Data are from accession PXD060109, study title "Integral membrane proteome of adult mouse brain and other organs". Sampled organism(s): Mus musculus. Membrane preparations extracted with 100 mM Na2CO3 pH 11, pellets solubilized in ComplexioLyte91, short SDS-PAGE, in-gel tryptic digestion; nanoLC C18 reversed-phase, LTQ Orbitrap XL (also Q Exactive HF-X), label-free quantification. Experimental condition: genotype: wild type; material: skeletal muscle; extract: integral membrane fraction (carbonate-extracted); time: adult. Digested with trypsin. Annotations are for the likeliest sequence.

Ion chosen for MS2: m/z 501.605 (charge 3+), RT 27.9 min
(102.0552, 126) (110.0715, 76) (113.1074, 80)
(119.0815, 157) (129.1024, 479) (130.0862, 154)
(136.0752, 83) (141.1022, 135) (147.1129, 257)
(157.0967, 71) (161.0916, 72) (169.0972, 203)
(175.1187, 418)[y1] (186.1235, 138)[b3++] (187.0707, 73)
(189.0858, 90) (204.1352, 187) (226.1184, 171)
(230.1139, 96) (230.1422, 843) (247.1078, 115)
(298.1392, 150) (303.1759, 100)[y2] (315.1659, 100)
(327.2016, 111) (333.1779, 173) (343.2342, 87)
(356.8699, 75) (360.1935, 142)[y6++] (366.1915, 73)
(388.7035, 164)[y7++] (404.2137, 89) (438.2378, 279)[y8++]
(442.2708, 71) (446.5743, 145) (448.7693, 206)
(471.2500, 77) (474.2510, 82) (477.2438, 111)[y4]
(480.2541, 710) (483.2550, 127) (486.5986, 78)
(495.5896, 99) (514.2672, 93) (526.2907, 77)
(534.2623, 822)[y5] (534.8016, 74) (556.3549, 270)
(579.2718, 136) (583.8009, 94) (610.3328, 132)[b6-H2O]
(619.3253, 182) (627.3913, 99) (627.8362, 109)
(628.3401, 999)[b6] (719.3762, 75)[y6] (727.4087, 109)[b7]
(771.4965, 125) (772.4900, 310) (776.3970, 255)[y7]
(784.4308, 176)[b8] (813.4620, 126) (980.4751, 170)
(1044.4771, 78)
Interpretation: TRLAADVGK[+57.0215]GSSQR - strong, 90%
Modifications: carbamidomethylation on K9
Chemical formula: C60H107N23O22
Calculated monoisotopic mass: 1501.7961 Da
Bonds covered: 8 of 13
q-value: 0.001
Protein match: ADP/ATP translocase 1 (Slc25a4, P48962)
Organism: Mus musculus
Neutral mass: 1501.793 Da
Residues whose order the peaks leave open: T1-L3, A4-D6